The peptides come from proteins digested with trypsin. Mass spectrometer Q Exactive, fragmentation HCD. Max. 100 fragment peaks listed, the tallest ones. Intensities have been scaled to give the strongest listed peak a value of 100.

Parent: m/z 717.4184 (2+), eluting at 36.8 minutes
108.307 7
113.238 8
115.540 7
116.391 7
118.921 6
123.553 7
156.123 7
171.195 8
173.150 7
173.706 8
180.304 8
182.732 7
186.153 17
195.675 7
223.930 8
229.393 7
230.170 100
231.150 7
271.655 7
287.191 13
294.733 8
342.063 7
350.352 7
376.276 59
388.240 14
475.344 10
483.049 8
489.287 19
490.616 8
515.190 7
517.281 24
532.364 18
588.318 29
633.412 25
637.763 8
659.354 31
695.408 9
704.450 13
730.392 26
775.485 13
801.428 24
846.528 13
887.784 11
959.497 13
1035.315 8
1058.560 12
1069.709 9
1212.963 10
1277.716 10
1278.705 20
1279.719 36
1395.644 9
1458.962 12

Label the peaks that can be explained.
230.170 = intact tag, 287.191 = b1, 376.276 = y1, 388.240 = b2, 475.344 = y2, 489.287 = a3, 517.281 = b3, 532.364 = y3, 588.318 = b4, 633.412 = y4, 659.354 = b5, 704.450 = y5, 730.392 = b6, 775.485 = y6, 801.428 = b7, 846.528 = y7, 959.497 = b9, 1058.560 = b10

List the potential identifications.
(tmt)-GTEAAAATGVK(tmt)
Probability correct: 0.90

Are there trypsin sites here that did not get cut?
No missed cleavages.

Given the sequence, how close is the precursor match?
The m/z calculates to 717.4218, so the error is -4.8 ppm.

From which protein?
Serpin family A member 3 (SERPINA3, G1TM88), residues 365 to 375.

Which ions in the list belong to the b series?
b1, b2, b3, b4, b5, b6, b7, b9 and b10.